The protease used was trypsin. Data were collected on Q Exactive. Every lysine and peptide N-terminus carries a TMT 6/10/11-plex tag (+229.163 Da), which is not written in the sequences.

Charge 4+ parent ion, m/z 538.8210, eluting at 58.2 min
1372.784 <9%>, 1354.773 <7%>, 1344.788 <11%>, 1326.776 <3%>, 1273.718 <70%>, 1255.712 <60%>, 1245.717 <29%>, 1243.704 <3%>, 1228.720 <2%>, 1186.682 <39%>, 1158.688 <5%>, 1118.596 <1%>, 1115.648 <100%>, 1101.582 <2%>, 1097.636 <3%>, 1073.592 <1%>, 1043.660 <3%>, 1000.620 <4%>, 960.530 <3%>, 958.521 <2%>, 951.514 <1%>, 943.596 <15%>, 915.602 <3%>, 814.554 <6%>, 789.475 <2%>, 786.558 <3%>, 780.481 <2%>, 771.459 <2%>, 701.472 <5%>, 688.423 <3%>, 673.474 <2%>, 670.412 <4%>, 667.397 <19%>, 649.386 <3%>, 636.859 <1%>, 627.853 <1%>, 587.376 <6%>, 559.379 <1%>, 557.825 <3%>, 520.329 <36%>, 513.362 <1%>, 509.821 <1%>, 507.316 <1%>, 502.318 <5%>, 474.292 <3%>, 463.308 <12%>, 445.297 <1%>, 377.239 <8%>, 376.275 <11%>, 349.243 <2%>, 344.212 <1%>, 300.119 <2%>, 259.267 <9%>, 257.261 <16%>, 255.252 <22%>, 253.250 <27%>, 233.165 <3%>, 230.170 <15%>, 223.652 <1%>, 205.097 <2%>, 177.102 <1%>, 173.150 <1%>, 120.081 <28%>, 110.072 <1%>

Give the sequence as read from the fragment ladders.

Neutral precursor mass: 2151.255 Da, from m/z 538.8210 at charge 4+.

Take water plus a proton (19.018) as the start and read the y series from the C-terminus:
y1 376.275: +357.257 = K(+229.16)
y2 463.308: +87.033 = S
y3 520.329: +57.021 = G
y4 667.397: +147.068 = F
y5 780.481: +113.084 = L/I
Mass difference, last y ion to MH+: 1371.78 = residues not identified by this step

b series, read from the N-terminus, beginning at a proton (1.007):
b1 344.212: +343.205 = N with the terminal +229.16
b2 701.472: +357.260 = K(+229.16)
b3 814.554: +113.082 = L/I
b4 943.596: +129.042 = E
b5 1000.620: +57.024 = G
b6 1115.648: +115.028 = D
b7 1186.682: +71.034 = A
b8 1273.718: +87.036 = S
b9 1372.784: +99.066 = V

Answer: the peptide is NKLEGDASVLFGSK, with calculated mass 2151.251 Da. Telling L from I takes more than these masses.

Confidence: firm, 99%
Labelled peaks:
1115.65  b6
1273.72  b8
1255.71  b8-H2O
1186.68  b7
520.33  y3
1245.72  a8
120.08  immonium F
667.40  y4
943.60  b4
230.17  whole tag
463.31  y2
376.28  y1
1344.79  a9
1372.78  b9
1354.77  b9-H2O
814.55  b3
1158.69  a7
701.47  b2
502.32  y3-H2O
1000.62  b5
786.56  a3
1097.64  b6-H2O
915.60  a4
649.39  y4-H2O
673.47  a2
205.10  int FG
780.48  y5
344.21  b1
445.30  y2-H2O
177.10  int FG-CO